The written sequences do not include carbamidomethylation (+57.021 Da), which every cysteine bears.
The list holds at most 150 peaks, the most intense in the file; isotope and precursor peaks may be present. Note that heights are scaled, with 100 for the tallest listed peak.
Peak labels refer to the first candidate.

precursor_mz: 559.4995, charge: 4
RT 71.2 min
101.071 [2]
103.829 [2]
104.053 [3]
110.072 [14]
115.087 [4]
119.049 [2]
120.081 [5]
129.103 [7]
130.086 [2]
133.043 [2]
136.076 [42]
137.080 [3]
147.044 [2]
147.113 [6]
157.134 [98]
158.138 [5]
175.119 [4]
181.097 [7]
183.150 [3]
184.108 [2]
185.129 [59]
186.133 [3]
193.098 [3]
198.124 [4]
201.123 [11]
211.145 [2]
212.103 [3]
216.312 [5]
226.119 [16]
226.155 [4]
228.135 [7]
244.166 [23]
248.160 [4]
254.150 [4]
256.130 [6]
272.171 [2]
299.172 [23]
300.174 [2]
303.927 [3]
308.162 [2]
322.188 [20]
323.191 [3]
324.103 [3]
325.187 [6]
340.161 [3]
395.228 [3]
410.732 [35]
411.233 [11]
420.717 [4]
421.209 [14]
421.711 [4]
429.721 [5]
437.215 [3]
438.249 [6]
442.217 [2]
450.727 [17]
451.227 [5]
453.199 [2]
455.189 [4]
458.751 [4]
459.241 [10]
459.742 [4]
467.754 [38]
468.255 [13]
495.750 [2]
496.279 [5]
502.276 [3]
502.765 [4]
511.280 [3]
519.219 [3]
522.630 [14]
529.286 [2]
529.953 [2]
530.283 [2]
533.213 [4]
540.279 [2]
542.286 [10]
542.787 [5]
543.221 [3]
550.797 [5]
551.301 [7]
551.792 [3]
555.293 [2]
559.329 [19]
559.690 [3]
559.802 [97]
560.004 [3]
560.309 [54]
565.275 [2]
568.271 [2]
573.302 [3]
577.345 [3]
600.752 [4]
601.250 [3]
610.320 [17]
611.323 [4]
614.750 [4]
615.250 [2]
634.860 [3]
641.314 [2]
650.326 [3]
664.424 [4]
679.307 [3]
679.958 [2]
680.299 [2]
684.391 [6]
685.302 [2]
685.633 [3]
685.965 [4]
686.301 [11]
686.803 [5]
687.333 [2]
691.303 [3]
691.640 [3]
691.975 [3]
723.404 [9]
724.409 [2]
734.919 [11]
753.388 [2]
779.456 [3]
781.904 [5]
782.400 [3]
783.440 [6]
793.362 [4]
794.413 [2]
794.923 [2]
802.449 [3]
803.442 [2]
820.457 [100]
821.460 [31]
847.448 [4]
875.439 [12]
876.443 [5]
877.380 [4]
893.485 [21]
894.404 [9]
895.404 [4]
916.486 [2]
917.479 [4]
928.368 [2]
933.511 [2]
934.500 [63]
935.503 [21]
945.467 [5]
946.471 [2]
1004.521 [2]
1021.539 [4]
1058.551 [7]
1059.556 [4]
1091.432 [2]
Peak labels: y1 +R (175.12); y2 +F (322.19); y3 +D (437.22); y4 +Q (565.28); y5++ +N (340.16); y6 +N (793.36); y7 +T (894.40); y16+++ (691.30); b2 +YC (324.10); b8 (1091.43); b9++ +H (614.75); y7-NH3 (877.38); Q immonium (101.07); H immonium (110.07); F immonium (120.08); C(cam) immonium (133.04); Y immonium (136.08); Y immonium isotope (137.08); y2 isotope (323.19); b9++ isotope (615.25); y16+++ isotope (691.64); y16+++ 2nd isotope (691.98); y7 isotope (895.40)
Possible identities:
* YCCEHLLDHITNNQDFR, 90%
Error: +2.5 ppm; Bonds covered: 11 of 16; Species: Mus musculus; Residues the ladder does not order: C3-D8

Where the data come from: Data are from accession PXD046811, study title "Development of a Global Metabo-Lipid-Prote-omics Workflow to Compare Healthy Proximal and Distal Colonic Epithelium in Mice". Taxon: Mus musculus. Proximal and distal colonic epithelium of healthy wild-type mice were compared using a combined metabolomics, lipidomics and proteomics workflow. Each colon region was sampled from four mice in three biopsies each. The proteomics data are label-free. Recorded for this sample: genotype: wild type; health: healthy. Digestion of the proteins employed trypsin. Instrument used: Q Exactive HF-X. Fragmentation used: HCD.